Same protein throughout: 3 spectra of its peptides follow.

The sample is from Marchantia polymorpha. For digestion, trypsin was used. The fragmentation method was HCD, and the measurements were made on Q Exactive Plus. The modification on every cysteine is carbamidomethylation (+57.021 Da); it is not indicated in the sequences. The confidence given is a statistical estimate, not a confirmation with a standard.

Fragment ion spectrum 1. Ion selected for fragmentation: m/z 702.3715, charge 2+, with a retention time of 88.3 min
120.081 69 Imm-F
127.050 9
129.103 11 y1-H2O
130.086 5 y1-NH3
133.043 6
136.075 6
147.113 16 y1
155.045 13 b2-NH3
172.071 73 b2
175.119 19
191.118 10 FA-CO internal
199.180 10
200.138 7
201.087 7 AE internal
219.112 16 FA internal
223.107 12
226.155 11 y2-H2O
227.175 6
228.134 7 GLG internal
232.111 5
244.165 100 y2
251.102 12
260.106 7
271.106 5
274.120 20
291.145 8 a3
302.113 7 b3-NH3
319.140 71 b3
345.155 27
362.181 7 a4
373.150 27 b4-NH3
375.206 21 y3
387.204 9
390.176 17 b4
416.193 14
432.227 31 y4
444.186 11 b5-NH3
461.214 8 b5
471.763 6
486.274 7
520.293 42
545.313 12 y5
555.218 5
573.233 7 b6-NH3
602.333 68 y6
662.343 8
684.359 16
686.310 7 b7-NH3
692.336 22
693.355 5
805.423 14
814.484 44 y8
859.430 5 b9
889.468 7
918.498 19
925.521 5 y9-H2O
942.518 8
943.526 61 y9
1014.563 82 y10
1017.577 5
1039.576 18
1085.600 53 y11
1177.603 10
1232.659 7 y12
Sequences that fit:
#1 GNFAAELVGLGMPK (prob. 99%)

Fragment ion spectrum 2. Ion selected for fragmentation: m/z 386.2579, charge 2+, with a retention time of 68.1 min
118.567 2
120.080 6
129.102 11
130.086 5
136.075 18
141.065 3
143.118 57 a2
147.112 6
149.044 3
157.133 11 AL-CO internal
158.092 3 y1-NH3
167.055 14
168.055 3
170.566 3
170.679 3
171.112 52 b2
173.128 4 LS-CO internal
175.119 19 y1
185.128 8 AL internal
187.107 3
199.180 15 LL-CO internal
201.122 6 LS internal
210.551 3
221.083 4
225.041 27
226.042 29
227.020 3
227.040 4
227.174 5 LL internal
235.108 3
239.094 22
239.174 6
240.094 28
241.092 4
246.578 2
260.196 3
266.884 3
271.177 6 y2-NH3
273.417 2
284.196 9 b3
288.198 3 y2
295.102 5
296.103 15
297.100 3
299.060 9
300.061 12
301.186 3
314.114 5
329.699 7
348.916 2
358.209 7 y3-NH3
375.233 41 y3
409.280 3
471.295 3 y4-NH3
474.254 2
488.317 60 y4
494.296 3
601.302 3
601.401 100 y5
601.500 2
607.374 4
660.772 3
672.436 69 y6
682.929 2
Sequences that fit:
#1 VALLSLR (prob. 99%)

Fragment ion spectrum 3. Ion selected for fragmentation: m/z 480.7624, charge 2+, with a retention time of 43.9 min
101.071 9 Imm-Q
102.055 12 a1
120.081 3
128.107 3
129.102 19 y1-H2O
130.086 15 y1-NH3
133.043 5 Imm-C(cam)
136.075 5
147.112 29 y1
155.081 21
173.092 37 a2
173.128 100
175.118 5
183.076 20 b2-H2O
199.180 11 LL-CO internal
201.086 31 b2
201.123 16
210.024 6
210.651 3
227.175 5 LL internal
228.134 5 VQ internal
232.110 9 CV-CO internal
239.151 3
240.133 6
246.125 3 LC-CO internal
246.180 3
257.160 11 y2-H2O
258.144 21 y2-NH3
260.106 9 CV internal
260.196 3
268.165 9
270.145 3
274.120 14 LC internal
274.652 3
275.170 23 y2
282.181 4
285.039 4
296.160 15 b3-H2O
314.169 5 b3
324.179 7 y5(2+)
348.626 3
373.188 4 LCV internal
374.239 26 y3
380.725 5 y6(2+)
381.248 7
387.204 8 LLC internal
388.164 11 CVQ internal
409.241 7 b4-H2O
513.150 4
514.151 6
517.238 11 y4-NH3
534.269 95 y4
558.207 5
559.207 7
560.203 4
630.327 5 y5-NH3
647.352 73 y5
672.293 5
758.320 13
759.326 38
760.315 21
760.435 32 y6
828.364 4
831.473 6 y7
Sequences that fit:
#1 EALLCVQK (prob. 99%)

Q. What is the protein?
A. V-type proton ATPase subunit H (AXG93_4201s1610, A0A176WBA2).

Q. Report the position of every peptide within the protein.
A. VALLSLR (279-285), GNFAAELVGLGMPK (291-304), EALLCVQK (439-446).

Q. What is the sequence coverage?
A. 29 of 458 amino acid residues (6%).